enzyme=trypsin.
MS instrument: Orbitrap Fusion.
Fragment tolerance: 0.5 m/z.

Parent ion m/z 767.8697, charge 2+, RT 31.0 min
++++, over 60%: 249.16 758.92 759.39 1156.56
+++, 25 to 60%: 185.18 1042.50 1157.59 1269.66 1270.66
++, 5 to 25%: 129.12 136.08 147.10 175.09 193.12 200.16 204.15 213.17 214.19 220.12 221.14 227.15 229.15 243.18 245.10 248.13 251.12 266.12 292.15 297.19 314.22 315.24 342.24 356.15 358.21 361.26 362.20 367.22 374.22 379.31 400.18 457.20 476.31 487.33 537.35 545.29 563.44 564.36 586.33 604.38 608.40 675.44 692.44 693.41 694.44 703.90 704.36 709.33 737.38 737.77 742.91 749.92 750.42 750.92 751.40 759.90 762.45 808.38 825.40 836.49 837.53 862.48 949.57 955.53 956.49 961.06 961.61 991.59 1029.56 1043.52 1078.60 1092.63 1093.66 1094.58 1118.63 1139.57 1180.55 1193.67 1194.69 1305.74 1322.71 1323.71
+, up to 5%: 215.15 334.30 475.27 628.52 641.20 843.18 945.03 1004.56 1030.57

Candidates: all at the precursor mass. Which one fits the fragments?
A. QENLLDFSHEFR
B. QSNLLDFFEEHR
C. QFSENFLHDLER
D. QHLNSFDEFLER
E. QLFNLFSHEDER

D. b and y ions matched to peaks: 3 for A, 4 for B, 5 for C, 12 for D and 2 for E.

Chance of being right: 0.99
Assigned peaks:
mz,ion
758.92,parent-H2O^2
249.16,b2-NH3
1156.56,y9
1269.66,y10
1270.66,y10 iso1
1042.50,y8
1157.59,y9 iso1
248.13,b2-H2O
955.53,y7
362.20,b3-NH3
693.41,y5
266.12,b2
808.38,y6
703.90,y11^2
379.31,b3
175.09,y1
1139.57,y9-NH3
476.31,b4-NH3
361.26,b3-H2O
1118.63,b9
956.49,y7 iso1
1043.52,y8 iso1
564.36,y4
675.44,y5-H2O
825.40,b7-NH3
709.33,b6-H2O
694.44,y5 iso1
400.18,y3-NH3
475.27,b4-H2O